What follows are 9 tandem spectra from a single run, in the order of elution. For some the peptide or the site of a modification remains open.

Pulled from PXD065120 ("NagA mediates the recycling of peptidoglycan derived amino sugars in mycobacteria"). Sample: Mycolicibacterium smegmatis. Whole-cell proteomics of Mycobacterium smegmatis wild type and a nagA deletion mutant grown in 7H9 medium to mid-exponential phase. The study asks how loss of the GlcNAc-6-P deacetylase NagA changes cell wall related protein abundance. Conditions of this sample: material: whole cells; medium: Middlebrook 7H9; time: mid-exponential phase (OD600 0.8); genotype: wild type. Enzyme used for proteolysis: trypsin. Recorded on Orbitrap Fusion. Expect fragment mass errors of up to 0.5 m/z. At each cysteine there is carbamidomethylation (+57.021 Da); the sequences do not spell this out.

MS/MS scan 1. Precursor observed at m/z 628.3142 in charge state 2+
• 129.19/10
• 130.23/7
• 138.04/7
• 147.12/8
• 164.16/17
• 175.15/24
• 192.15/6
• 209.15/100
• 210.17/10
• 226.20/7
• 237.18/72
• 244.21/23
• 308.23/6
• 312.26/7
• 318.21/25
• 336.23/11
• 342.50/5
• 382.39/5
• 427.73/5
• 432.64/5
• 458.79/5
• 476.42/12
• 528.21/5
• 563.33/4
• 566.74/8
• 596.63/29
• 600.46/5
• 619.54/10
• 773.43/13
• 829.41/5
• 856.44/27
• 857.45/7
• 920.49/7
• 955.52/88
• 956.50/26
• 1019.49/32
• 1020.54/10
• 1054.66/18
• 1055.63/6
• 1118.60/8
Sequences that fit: {"HVVM(ox)GANQIDR": "99%"}
Bond coverage: 5 of 10
Explained peaks:
175.15,y1+
773.43,y7+
920.49,y8+
1019.49,y9+
1118.60,y10+
237.18,b2+
336.23,b3+
318.21,b3-H2O+
209.15,a2+
308.23,a3+
619.54,prec-H2O++
1020.54,y9+ 13C

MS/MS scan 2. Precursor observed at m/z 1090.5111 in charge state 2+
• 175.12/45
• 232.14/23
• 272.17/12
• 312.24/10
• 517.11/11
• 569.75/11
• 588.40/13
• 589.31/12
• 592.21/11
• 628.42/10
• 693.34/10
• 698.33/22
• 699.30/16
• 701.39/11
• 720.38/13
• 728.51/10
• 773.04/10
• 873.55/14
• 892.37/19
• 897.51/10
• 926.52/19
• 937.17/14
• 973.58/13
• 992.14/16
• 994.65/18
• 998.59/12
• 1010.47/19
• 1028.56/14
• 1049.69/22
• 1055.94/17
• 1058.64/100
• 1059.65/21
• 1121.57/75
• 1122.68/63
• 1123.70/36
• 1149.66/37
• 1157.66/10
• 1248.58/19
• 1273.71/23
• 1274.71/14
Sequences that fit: {"AGHGSM(ox)VHDDNAVTAIAGAVDR": "90%"}
Bond coverage: 6 of 21
Protein: Peptidase M20 (MSMEG_4200, A0QZZ1)
Organism: Mycolicibacterium smegmatis
Explained peaks:
175.12,y1+
517.11,y5+
588.40,y6+
701.39,y7+
873.55,y9+
1157.66,y12+
272.17,y2-H2O+
628.42,a7+

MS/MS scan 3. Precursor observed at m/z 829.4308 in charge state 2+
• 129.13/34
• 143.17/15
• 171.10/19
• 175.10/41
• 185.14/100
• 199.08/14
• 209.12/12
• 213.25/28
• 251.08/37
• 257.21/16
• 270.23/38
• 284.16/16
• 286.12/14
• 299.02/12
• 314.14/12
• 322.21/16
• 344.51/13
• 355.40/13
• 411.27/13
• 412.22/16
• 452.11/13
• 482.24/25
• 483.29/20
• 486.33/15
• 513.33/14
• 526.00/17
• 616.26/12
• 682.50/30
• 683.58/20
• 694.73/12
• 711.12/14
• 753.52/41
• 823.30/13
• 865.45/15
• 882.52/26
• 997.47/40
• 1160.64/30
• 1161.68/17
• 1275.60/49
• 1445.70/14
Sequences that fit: {"VIGLDYDEATVAHVR": "99%"}
Bond coverage: 11 of 14
Protein: Probable S-adenosylmethionine-dependent methyltransferase MSMEG_2350/MSMEI_2290 (MSMEG_2350, A0QUV5)
Organism: Mycolicibacterium smegmatis
Explained peaks:
175.10,y1+
411.27,y3+
482.24,y4+
682.50,y6+
753.52,y7+
882.52,y8+
997.47,y9+
1160.64,y10+
1275.60,y11+
1445.70,y13+
213.25,b2+
270.23,b3+
257.21,y2-NH3+
865.45,y8-NH3+
185.14,a2+
355.40,a4+
1161.68,y10+ 13C

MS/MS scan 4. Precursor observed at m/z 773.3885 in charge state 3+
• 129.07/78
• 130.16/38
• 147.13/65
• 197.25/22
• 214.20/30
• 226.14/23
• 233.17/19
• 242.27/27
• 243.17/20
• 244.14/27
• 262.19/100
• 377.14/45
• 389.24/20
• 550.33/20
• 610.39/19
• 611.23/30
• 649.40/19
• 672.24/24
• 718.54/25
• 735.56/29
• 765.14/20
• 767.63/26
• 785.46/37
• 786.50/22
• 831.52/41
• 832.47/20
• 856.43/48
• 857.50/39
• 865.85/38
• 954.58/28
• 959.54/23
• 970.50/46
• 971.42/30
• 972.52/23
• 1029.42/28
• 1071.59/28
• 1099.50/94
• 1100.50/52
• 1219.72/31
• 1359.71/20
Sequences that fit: {"DAAREELANEPYKLELVDDK": "99%"}
Bond coverage: 12 of 19
Protein: Threonine--tRNA ligase (thrS, A0QWG2)
Organism: Mycolicibacterium smegmatis
Explained peaks:
147.13,y1+
262.19,y2+
377.14,y3+
718.54,y6+
831.52,y7+
959.54,y8+
1219.72,y10+
610.39,y10++
672.24,b6+
785.46,b7+
856.43,b8+
970.50,b9+
1099.50,b10+
550.33,b10++
1359.71,b12+
865.85,b15++
1029.42,b18++
129.07,y1-H2O+
244.14,y2-H2O+
735.56,b13-H2O++
1071.59,a10+
786.50,b7+ 13C
832.47,y7+ 13C
971.42,b9+ 13C
1100.50,b10+ 13C

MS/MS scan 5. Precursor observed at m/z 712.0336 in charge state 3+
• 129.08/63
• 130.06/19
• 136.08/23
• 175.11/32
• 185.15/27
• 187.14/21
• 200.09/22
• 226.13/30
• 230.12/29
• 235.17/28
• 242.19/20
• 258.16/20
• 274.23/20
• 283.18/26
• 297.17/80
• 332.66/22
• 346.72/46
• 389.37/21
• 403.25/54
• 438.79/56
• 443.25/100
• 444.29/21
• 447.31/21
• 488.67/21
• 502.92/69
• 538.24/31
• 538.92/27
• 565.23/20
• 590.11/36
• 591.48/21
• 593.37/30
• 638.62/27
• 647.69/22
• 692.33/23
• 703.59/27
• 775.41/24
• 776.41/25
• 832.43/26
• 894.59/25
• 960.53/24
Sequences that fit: {"HSCAHVLAQAVQELFPQAK": "99%"}
Bond coverage: 11 of 18
Protein: Threonine--tRNA ligase (thrS, A0QWG2)
Organism: Mycolicibacterium smegmatis
Explained peaks:
443.25,y4+
590.11,y5+
703.59,y6+
832.43,y7+
960.53,y8+
593.37,b5+
297.17,b5++
692.33,b6+
346.72,b6++
403.25,b7++
438.79,b8++
502.92,b9++
538.24,b10++
129.08,y1-H2O+
200.09,y2-H2O+
444.29,y4+ 13C

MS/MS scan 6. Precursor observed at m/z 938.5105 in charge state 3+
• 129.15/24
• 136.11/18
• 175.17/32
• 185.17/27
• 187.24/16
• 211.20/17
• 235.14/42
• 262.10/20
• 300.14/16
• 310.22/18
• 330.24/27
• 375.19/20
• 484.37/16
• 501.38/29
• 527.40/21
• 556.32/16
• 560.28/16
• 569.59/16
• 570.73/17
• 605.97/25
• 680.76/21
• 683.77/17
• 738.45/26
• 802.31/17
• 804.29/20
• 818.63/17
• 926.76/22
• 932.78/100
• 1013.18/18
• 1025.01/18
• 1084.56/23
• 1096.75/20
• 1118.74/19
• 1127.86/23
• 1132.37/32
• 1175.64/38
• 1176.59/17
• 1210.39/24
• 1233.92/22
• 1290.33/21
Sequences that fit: {"HPLVISAAAQTAQAAAHGNFTLGLGLGAR": "90%"}
Bond coverage: 8 of 28
Explained peaks:
175.17,y1+
1118.74,y11+
1175.64,y12+
1013.18,y21++
1084.56,y23++
1127.86,y24++
1233.92,y26++
1290.33,y27++
235.14,b2+
738.45,y8-H2O+
818.63,y17-H2O++
330.24,b3-H2O+
932.78,prec-H2O+++
1176.59,y12+ 13C

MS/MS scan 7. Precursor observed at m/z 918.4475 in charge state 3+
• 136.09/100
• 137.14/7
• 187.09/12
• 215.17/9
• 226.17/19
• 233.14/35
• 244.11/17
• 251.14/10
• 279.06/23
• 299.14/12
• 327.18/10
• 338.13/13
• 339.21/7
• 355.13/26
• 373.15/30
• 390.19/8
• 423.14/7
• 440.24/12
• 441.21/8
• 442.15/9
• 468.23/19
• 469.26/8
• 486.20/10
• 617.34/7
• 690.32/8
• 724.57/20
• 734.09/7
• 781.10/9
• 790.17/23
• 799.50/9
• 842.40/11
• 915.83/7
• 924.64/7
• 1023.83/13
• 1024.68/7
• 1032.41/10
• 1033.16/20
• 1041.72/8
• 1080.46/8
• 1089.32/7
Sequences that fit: {"ENEIMPIQIRPHPYEFSLYYDV": "90%"}
Bond coverage: 7 of 21
Protein: Glutamine synthetase (glnA, A0R079)
Organism: Mycolicibacterium smegmatis
Explained peaks:
233.14,y2+
244.11,b2+
373.15,b3+
187.09,b3++
486.20,b4+
617.34,b5+
924.64,b15++
1041.72,b17++
215.17,y2-H2O+
226.17,b2-H2O+
355.13,b3-H2O+
468.23,b4-H2O+
1089.32,b18-H2O++
799.50,a7+
136.09,immonium Y
469.26,b4-H2O+ 13C

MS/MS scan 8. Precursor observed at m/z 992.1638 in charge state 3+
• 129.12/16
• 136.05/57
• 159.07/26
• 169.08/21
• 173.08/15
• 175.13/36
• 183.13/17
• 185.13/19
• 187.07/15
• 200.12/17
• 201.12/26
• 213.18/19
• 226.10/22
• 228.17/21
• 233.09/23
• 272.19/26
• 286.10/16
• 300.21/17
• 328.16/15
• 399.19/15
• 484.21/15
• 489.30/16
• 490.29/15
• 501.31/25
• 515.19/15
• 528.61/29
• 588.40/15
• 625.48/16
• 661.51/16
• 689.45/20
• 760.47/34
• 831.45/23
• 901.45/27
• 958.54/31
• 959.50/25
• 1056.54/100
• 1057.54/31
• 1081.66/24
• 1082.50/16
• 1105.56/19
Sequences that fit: {"VLELHPMFNPAAYVSAEFGPDTVSVQR": "90%"}
Bond coverage: 11 of 26
Protein: Uncharacterized protein (MSMEG_5855, A0R4J4)
Organism: Mycolicibacterium smegmatis
Explained peaks:
175.13,y1+
489.30,y4+
588.40,y5+
901.45,y8+
958.54,y9+
1105.56,y10+
213.18,b2+
228.17,b4++
484.21,b8++
1081.66,b9+
625.48,b11++
185.13,a2+
689.45,y6+ or b6+
136.05,immonium Y
1082.50,b9+ 13C

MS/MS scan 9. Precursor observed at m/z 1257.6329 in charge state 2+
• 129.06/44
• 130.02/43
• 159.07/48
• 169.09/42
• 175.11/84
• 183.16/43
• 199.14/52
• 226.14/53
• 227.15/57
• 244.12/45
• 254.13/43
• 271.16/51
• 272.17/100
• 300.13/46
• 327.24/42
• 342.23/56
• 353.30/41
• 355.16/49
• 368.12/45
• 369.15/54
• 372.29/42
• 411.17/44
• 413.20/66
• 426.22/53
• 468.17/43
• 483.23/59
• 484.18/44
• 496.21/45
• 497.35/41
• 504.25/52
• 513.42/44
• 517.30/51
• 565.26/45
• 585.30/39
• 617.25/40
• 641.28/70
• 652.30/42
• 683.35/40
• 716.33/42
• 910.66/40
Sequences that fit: {"LIASENYASPAVLLTMGTWFSDK": "60%"}
Explained peaks:
496.21,y4+
227.15,b2+
129.06,y1-H2O+
199.14,a2+
159.07,immonium W